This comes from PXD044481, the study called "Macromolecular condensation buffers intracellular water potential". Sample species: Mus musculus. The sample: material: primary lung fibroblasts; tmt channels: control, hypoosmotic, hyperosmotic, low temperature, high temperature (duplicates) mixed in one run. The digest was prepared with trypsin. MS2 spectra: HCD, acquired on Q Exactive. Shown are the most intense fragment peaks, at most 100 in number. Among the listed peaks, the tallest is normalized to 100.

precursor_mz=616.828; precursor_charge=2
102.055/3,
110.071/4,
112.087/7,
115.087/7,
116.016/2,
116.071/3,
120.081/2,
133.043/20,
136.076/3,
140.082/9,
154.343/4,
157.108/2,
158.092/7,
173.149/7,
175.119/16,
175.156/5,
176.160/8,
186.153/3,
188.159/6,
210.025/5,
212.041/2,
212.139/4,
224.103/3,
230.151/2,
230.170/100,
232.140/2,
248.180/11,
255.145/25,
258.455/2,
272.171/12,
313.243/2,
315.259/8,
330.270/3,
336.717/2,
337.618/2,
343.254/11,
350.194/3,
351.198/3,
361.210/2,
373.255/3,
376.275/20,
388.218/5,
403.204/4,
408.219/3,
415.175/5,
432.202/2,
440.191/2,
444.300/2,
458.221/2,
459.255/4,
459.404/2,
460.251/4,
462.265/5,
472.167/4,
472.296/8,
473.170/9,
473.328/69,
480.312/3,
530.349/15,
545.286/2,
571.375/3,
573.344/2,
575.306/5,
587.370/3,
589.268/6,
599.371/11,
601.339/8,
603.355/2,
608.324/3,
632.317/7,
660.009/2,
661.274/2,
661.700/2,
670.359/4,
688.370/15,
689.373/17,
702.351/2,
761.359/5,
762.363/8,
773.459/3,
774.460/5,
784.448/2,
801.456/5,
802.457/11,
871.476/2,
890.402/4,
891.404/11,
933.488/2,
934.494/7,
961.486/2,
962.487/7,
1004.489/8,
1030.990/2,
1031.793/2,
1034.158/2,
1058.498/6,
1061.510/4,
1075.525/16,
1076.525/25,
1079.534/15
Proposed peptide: (+229.16)-LEESLC(+57.02)PR, probability 0.99
Explained intensity: 39% | Backbone bonds with an ion: 7 of 7 | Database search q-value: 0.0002 | From protein: E3 ubiquitin-protein ligase TRIM47 (Trim47, Q8C0E3) | Position in protein: 181-188 | Protein's organism: Mus musculus
Ions assigned: imm E 102.055, imm R-NH3 112.087, imm C(cam) 133.043, y1-H2O 157.108, y1-NH3 158.092, y1 175.119, intact tag 230.170, y2-NH3 255.145, y2 272.171, a1 315.259, b1 343.254, y3-NH3 415.175, y3 432.202, a2 444.300, b2 472.296, y4 545.286, a3 573.344, b3 601.339, y5 632.317, b4-H2O 670.359, b4 688.370, y6 761.359, a5 773.459, b5 801.456, y7 890.402, a6 933.488, b6 961.486